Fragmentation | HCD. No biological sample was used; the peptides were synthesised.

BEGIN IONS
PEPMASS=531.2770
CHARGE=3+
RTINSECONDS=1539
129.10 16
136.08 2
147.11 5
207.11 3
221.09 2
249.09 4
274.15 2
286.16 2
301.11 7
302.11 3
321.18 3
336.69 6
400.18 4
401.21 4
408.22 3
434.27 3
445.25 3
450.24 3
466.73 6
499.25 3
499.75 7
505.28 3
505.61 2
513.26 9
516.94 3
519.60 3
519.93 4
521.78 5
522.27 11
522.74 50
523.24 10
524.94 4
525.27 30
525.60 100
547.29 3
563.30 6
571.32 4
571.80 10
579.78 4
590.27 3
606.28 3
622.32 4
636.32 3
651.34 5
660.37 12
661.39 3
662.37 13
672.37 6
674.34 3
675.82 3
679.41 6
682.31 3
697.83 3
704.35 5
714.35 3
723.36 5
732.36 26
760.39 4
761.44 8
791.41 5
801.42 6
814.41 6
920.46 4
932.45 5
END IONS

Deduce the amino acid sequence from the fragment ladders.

Precursor record: m/z 531.2770 | charge 3+ | neutral mass 1590.809 Da.

y series | from C-terminus | start H2O + H+ (19.018):
y1 147.11: +128.09 = K
y3 321.18: +174.07 = a mass that would fit S + S
y4 434.27: +113.09 = L/I
y5 571.32: +137.05 = H
y6 672.37: +101.05 = T
y7 801.42: +129.05 = E
y8 932.45: +131.03 = M
Remainder from the last y ion to MH+: 659.37 = a gap, left open

For the b series, read from the N-terminus and start from a proton (1.007):
b 450.24: +449.23 = a gap, left open
b 547.29: +97.05 = P
b 660.37: +113.08 = L/I
b 791.41: +131.04 = M
b 920.46: +129.05 = E

Combined: [gap 449.23]PLMETHL[gap 174.07]K. These steps give only the mass of each gap. Mass does not tell L from I, so L stands for either.

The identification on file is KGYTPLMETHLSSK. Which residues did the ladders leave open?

The gap of 449.23 is KGYT, calculated 449.227.
The gap of 174.07 is SS, calculated 174.064.
Its calculated mass is 1590.808 Da, and the precursor gives 1590.809.

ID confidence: very strong, 99%
Assignments: {"prec-NH3+++": 525.60, "prec-H2O+++": 525.27, "y13++": 732.36, "y1-H2O+": 129.10, "b6+": 660.37, "y10++": 571.80, "y6++": 336.69, "y7+": 801.42, "y6+": 672.37, "y8++": 466.73, "y1+": 147.11, "b7+": 791.41, "b13++": 723.36, "y8+": 932.45, "y5+": 571.32, "b10++": 579.78, "y7++": 401.21, "y11++": 622.32, "b8+": 920.46, "b4+": 450.24, "y4+": 434.27, "b5+": 547.29, "b11++": 636.32, "y3+": 321.18, "b13-H2O++": 714.35, "y5++": 286.16, "immonium Y": 136.08, "b5++": 274.15, "GY internal": 221.09}